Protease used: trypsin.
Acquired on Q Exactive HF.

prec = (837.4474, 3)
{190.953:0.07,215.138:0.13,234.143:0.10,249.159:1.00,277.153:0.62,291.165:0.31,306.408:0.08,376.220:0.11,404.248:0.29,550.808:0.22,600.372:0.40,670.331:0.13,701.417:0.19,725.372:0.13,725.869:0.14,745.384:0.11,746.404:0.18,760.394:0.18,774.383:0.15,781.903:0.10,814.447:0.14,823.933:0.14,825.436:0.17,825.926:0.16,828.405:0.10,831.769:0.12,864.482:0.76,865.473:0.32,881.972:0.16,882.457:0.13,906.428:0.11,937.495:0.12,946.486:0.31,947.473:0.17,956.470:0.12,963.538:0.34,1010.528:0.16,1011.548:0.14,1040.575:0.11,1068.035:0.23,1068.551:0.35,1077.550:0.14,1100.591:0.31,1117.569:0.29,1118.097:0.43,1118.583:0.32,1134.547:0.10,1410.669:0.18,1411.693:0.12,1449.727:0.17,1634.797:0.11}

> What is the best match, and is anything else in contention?
YIVDKELSLGYEHVYTPVLGSK
Estimated probability: 99%

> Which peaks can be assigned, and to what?
y2 234.143, a2 249.159, b2 277.153, y3 291.165, b3 376.220, y4 404.248, y10^2 550.808, y6 600.372, y7 701.417, y13^2 725.372, y13^2 isotope 725.869, b13^2 774.383, y14^2 781.903, b14^2 823.933, y15^2 825.436, parent-NH3^3 831.769, y8 864.482, y16^2 881.972, y17-H2O^2 937.495, y17^2 946.486, b16-NH3^2 947.473, y9 963.538, y18^2 1010.528, y19^2 1068.035, y10 1100.591, y20^2 1117.569, b10 1118.583, y13 1449.727

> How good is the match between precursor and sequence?
The calculated m/z equals 837.4441; accordingly, the error equals +4.0 ppm.